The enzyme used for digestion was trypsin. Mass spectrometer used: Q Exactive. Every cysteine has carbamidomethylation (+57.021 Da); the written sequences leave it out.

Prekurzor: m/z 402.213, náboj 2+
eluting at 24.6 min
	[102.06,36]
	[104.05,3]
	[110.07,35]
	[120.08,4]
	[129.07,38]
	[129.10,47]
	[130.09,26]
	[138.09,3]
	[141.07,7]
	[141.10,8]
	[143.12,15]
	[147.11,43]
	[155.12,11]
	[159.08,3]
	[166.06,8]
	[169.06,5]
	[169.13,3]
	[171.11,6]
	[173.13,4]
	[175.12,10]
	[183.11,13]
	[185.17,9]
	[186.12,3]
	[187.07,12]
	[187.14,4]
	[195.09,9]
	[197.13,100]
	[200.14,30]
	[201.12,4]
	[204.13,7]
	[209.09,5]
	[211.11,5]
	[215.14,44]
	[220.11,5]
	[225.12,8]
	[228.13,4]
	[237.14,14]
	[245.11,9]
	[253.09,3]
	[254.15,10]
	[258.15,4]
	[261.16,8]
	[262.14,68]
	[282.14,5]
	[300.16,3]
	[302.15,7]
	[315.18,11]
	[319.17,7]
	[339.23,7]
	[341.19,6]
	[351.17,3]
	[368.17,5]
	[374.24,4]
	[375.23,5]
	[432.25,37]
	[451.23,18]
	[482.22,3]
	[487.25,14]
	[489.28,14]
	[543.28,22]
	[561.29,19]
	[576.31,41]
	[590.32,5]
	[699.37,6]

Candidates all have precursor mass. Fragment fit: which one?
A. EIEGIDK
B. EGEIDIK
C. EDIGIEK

The answer is A. Matched b and y fragment ions: 5 for A, 3 for B and 1 for C.

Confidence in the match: almost certain
Ions assigned: y1 at 147.11, y2 at 262.14, y3 at 375.23, y4 at 432.25, y5 at 561.29, y1-H2O at 129.10, y1-NH3 at 130.09, y2-NH3 at 245.11, y5-H2O at 543.28, b2-H2O at 225.12, a1 at 102.06, a2 at 215.14, internal-IEG-H2O at 282.14, internal-IEG at 300.16